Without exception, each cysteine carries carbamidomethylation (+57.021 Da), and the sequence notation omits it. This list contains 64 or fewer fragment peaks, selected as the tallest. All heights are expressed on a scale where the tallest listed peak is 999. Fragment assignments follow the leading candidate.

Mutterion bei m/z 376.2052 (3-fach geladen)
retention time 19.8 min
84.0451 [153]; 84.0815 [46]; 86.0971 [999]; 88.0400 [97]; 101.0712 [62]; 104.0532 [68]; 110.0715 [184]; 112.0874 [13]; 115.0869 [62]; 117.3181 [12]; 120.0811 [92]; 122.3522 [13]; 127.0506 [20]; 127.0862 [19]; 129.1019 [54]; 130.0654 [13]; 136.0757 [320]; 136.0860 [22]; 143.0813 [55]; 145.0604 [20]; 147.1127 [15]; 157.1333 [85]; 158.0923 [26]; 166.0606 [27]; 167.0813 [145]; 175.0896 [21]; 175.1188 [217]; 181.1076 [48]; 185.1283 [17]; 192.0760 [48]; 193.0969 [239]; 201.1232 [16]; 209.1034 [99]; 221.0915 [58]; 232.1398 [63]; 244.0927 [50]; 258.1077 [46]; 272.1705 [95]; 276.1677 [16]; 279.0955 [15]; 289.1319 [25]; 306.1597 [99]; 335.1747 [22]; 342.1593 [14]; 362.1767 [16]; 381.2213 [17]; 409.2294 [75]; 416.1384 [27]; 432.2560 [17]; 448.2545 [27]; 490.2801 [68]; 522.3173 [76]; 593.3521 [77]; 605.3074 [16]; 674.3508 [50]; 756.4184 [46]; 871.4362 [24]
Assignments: 175.1188 [y1], 272.1705 [y2], 409.2294 [y3], 522.3173 [y4], 593.3521 [y5], 756.4184 [y6], 871.4362 [y7], 185.1283 [b2], 158.0923 [y1-NH3], 157.1333 [a2], 115.0869 [AA-CO internal], 143.0813 [AA internal], 258.1077 [AAD internal], 279.0955 [DY internal], 86.0971 [immonium L/I], 88.0400 [immonium D], 110.0715 [immonium H], 112.0874 [immonium R-NH3], 136.0757 [immonium Y]
Peptide: IAADYAIHPR
P(correct): 99%
Competing matches: n/a
Modifications: none | Calculated monoisotopic mass: 1125.5931 Da | Mass error: +0.6 ppm | Share of listed intensity explained: 58% | Bond coverage: 8 of 9 | Source protein: dTDP-4-dehydrorhamnose reductase (CCNA_01198, A0A0H3C6R2) | Residues: 271-280 | Order not shown by the fragments: I1-A2

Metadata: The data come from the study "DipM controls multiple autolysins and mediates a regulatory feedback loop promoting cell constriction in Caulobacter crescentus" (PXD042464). Taxon: Caulobacter vibrioides. The study maps protein interaction partners of the cell-division regulator DipM and its autolysin targets in Caulobacter crescentus by crosslinking co-immunoprecipitation and mass spectrometry. These runs belong to the SdpA-FLAG bait experiment, in which the FLAG-tagged lytic transglycosylase SdpA is compared with an untagged SdpA control strain. Conditions of this sample: strain: NA1000 derivative; material: cells; extract: anti-FLAG co-immunoprecipitation after formaldehyde crosslinking. Digested with trypsin. Peptides were fragmented with HCD and the spectra were recorded on Q Exactive Plus.